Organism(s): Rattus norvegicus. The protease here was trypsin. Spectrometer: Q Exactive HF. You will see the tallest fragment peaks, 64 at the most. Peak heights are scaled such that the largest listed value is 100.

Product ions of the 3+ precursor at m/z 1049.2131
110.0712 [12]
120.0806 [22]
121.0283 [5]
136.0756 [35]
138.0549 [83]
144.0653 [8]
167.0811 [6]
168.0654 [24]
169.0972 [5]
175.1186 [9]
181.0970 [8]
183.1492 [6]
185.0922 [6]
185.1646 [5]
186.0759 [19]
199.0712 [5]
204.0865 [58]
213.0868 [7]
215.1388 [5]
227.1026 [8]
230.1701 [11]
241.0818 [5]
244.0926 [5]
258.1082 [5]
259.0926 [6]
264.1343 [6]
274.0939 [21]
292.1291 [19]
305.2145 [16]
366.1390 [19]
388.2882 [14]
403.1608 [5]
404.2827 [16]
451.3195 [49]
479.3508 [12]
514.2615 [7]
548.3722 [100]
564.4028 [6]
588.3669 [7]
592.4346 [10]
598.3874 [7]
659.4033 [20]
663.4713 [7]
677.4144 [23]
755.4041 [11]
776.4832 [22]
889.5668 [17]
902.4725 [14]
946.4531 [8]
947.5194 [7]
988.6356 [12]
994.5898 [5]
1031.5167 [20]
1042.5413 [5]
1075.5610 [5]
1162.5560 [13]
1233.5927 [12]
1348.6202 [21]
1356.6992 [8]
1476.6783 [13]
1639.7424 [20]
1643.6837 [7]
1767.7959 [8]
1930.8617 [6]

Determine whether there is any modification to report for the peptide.
Yes. Reportable: a TMTpro tag on K23.

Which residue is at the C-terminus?
K, lysine.

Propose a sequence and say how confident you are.
ERLDQLFEMADQYQYQVVLVEPK[TMTpro]
Certainty: 99%

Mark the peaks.
451.3195 → y1
548.3722 → y2
677.4144 → y3
776.4832 → y4
889.5668 → y5
988.6356 → y6
514.2615 → b4
755.4041 → b6
902.4725 → b7
1031.5167 → b8
1162.5560 → b9
1233.5927 → b10
1348.6202 → b11
1476.6783 → b12
1639.7424 → b13
1767.7959 → b14
1930.8617 → b15
659.4033 → y3-H2O
227.1026 → internal EP
244.0926 → internal DQ
264.1343 → internal QY-CO
292.1291 → internal QY
120.0806 → F immonium
136.0756 → Y immonium
305.2145 → tag ion

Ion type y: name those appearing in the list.
y1, y2, y3, y4, y5 and y6.

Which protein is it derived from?
2',3'-cyclic-nucleotide 3'-phosphodiesterase (Cnp, P13233), residues 128 to 150.

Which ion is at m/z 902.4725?
The annotation at m/z 902.4725 is b7, which stands for the first 7 residues (ERLDQLF), charge 1+.